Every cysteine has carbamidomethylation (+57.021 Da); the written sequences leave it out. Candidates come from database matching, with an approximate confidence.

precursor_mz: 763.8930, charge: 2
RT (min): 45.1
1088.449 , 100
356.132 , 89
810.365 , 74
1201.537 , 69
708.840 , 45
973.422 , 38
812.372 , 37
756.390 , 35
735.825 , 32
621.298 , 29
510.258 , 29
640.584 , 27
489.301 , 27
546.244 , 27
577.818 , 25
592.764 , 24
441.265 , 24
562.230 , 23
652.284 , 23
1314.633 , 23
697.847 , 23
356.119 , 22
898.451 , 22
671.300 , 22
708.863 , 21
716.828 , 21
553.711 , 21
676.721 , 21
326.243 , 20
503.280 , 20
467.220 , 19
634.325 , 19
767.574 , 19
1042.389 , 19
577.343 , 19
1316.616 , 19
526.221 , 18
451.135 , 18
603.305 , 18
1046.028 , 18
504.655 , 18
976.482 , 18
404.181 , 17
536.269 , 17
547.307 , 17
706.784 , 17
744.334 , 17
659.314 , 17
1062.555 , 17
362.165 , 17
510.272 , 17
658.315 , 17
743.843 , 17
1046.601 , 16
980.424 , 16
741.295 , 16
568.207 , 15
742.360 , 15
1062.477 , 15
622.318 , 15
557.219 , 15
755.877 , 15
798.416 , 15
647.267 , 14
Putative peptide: LVLIDYGDQYTAR
Est. probability: 99%
Could also be: none
Mods: none
Theoretical neutral mass: 1525.7777 Da
Precursor mass error: -4.1 ppm
Intensity explained: 26%
Bond coverage: 6 of 12
Termini: one end was not made by the enzyme
Stretches of unproven order: L1-V2, G7-Q9, Y10-R13
Identified fragments: [(326.24, "b3"), (441.27, "internal-VLID"), (510.27, "y4"), (592.76, "y10-NH3++"), (621.30, "y5-NH3"), (810.37, "y7"), (973.42, "y8"), (1088.45, "y9"), (1201.54, "y10"), (1314.63, "y11")]

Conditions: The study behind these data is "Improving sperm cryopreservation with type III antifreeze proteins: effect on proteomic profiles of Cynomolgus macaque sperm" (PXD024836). Digestion: trypsin. These spectra were measured on timsTOF Pro.